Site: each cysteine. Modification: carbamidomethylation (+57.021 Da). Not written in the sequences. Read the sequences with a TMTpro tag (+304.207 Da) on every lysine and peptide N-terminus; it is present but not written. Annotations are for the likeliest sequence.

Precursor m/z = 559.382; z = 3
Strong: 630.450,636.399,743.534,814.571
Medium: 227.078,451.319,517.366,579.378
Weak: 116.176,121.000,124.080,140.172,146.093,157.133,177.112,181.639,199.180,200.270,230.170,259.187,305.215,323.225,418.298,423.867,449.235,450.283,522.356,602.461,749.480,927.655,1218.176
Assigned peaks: b3+ at 630.450 | b5+ at 814.571 | b4+ at 743.534 | y4+ at 636.399 | b2+ at 517.366 | y1+ at 451.319 | y3+ at 579.378 | y5+ at 749.480 | b1+ at 418.298 | b6+ at 927.655 | y2+ at 522.356 | a3+ at 602.461 | intact tag at 305.215
First choice: IVLIALLGGAK
Est. probability: 0.99
Other contenders: -
Mods: only the fixed ones | Bonds covered: 10 of 10

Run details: Digested with trypsin. MS used: Orbitrap Exploris 480. Fragments with a clear isotope pattern were recalculated as singly charged ions.